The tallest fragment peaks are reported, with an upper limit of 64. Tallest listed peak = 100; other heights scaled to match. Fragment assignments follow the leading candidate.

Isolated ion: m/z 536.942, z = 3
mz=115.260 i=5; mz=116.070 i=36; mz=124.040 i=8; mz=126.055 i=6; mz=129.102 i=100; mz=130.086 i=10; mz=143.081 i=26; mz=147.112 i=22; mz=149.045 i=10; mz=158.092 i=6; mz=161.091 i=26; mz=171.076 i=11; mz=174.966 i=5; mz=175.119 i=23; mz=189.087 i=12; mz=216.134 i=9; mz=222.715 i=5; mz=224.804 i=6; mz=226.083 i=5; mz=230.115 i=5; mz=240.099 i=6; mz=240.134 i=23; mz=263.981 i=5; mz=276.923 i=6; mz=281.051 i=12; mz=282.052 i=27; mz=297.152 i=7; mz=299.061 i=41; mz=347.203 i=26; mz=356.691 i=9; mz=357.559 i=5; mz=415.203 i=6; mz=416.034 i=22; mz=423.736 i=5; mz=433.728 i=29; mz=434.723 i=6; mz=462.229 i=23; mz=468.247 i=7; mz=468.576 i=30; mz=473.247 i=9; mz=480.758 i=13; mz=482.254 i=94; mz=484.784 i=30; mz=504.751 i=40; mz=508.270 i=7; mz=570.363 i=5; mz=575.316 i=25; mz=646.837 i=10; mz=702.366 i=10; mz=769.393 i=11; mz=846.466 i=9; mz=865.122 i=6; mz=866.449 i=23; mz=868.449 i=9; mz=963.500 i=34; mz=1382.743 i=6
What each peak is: 175.119 -> y1 +R | 347.203 -> y3 +TA | 462.229 -> y4 +D | 575.316 -> y5 +I | 356.691 -> y6^2 +H | 769.393 -> y7 +G | 866.449 -> y8 +P | 433.728 -> y8^2 | 963.500 -> y9 +P | 482.254 -> y9^2 | 646.837 -> y12^2 +NSK | 189.087 -> b2 +ST | 158.092 -> y1-17 | 473.247 -> y9-18^2 | 171.076 -> b2-18 | 161.091 -> a2
Possible identities: {"STQNSKPPGHIDTAR": "confident"}
Mods: none
Monoisotopic mass: 1607.8016 Da
Bond coverage: 10 of 14
Protein: RAVE complex protein Rav1 C-terminal domain-containing protein (TRIADDRAFT_54433, B3RS08)
Observed mass: 1607.804 Da
Residues the ladder does not order: S1-T2, N4-K6, T13-A14

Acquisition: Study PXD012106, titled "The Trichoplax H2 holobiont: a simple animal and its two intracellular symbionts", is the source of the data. Species: Trichoplax sp. H2. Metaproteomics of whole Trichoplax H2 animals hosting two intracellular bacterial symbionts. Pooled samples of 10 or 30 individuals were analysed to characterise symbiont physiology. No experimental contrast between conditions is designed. The sample: material: whole animals. The proteins underwent trypsin digestion. The fragmentation method was HCD, and the measurements were made on Q Exactive.